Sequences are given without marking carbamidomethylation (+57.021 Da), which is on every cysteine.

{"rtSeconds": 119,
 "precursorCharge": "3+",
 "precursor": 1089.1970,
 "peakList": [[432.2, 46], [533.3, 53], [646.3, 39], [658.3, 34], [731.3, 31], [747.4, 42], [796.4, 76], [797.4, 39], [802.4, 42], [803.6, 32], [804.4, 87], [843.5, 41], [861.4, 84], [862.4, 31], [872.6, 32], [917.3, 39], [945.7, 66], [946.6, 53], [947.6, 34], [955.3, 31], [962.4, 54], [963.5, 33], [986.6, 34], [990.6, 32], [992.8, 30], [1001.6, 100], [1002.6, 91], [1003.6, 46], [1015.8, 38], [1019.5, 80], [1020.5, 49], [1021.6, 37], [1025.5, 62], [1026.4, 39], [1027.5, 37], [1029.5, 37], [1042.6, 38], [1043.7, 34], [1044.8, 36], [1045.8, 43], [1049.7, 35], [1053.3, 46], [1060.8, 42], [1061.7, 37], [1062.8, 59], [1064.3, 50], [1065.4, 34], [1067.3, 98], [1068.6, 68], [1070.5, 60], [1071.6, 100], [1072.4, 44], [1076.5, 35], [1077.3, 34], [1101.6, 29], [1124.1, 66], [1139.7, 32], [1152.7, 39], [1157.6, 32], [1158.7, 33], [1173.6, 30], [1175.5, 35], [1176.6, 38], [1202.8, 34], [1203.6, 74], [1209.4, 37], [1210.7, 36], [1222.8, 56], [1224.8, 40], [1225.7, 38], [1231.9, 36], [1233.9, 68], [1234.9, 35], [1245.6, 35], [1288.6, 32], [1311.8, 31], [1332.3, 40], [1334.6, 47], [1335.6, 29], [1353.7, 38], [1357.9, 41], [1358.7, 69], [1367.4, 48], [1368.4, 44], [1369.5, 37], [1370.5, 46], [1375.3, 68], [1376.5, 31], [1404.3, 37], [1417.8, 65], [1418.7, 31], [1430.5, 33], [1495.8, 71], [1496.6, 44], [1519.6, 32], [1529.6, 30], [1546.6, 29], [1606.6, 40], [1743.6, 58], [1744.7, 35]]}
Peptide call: TTGPEIWEDTDGQVDVFISGVGTGGTLTGVTR
Match confidence: firm
Runners-up: none found
Explained intensity: 29% | Measured neutral mass: 3264.569 Da | Residues the ladder does not order: T1-I6, W7-E8, D11-Q13, D15-V16, F17-S19, G20-V21, G29-V30
Ion assignments: y8 804.4; y9 861.4; y11 1019.5; b30²⁺ 1495.8; y22²⁺ 1068.6; b21²⁺ 1124.1; b28²⁺ 1417.8; b16 1743.6; y10 962.4; y5 533.3; y11 M+1 1020.5; y26²⁺ 1334.6; y4 432.2; y7 747.4; b22²⁺ 1152.7; y6 646.3; y24²⁺ 1176.6; b9 1029.5; y13 1175.5; b16 M+1 1744.7; b13 1430.5; y10 M+1 963.5; b16²⁺ 872.6; y9 M+1 862.4; b14 1529.6; y12-NH3 1101.6; b31²⁺ 1546.6

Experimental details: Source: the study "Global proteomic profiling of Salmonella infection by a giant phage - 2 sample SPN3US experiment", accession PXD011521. Peptides were produced with trypsin as the protease. Instrument = LTQ Orbitrap Velos. Fragment masses are of low resolution, good to about 0.5 m/z.